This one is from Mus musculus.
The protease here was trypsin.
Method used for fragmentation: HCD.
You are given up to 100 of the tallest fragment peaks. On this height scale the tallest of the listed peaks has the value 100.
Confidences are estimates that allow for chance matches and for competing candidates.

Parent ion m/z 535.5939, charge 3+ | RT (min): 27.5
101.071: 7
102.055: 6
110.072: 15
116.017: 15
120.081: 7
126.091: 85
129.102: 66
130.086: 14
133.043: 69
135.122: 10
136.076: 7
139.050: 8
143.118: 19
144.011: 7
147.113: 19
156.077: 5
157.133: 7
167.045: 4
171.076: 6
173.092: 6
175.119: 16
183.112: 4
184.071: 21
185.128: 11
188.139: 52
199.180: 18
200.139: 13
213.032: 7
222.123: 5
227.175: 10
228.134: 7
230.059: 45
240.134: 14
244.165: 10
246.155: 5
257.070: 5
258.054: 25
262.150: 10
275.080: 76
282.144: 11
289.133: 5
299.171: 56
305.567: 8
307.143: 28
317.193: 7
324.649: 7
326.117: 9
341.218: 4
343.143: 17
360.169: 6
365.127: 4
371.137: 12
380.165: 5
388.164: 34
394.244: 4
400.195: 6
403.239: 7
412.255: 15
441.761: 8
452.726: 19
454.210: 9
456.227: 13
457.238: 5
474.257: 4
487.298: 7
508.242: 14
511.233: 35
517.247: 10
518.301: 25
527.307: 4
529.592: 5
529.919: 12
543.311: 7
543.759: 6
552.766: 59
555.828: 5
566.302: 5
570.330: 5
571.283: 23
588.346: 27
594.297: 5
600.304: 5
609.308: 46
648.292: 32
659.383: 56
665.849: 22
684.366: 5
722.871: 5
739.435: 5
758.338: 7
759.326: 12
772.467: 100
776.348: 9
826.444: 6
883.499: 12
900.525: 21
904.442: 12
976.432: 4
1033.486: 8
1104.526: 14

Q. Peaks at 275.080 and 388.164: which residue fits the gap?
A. Gap of 113.084 observed, consistent with residue mass 113.084 for leucine or isoleucine (L/I).

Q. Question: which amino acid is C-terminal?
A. Lysine (K).

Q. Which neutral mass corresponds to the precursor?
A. The value is 1603.760 Da, the product of (m/z − 1.00728) and 3.

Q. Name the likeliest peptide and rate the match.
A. C(cam)NLLAEKQHGFC(cam)K [almost certain, 99%]

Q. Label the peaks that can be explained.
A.
147.113: y1
307.143: y2
454.210: y3
511.233: y4
648.292: y5
324.649: y5^2
776.348: y6
904.442: y7
452.726: y7^2
1033.486: y8
517.247: y8^2
1104.526: y9
552.766: y9^2
609.308: y10^2
665.849: y11^2
722.871: y12^2
275.080: b2
388.164: b3
129.102: y1-H2O
130.086: y1-NH3
289.133: y2-H2O
759.326: y6-NH3
380.165: y6-NH3^2
508.242: y8-H2O^2
543.759: y9-H2O^2
600.304: y10-H2O^2
257.070: b2-H2O
258.054: b2-NH3
371.137: b3-NH3
133.043: a1
360.169: a3
529.592: prec-H2O^3
529.919: prec-NH3^3
341.218: internal NLL
365.127: internal GFC(cam)
412.255: internal NLLA
457.238: internal AEKQ
101.071: imm. Q
102.055: imm. E
110.072: imm. H
120.081: imm. F